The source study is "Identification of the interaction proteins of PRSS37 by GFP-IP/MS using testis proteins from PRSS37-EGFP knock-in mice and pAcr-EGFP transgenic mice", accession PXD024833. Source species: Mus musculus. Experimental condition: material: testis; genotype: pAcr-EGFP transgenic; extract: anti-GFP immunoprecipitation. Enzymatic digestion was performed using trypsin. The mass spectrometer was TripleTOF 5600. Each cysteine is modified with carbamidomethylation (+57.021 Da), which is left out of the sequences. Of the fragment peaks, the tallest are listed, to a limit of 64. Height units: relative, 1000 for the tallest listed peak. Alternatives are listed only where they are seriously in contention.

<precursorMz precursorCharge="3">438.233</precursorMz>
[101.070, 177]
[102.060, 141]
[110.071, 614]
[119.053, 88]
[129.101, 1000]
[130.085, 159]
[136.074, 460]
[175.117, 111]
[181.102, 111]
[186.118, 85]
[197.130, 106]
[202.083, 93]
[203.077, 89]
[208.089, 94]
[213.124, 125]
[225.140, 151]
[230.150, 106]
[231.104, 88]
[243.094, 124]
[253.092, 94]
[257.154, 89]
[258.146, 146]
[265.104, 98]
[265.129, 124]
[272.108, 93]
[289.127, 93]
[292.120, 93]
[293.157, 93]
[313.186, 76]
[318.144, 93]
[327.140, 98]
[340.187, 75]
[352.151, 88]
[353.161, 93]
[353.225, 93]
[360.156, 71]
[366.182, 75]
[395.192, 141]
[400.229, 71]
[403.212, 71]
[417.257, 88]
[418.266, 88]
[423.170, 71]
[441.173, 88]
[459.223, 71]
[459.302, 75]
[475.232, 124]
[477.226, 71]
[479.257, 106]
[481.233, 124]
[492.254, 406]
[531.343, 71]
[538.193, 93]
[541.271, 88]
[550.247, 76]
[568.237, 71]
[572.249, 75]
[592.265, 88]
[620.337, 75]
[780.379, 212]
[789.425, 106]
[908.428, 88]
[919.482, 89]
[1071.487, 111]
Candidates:
* LKYQCKPGYR: 99%
Modified residues: only the fixed ones | Calculated mass: 1311.6758 Da | Bond coverage: 7 of 9 | Protein match: Zona pellucida sperm-binding protein 3 receptor (Zp3r, Q60736) | Observed mass: 1311.677 Da | Residues the ladder does not order: L1-K2, G8-Y9
Peak identities:
m/z 175.117: y1 +R
m/z 395.192: y3 +GY
m/z 492.254: y4 +P
m/z 620.337: y5 +K
m/z 780.379: y6 +C
m/z 908.428: y7 +Q
m/z 1071.487: y8 +Y
m/z 475.232: y4-NH3
m/z 258.146: b4-H2O++
m/z 479.257: b8-H2O++
m/z 101.070: immonium Q
m/z 136.074: immonium Y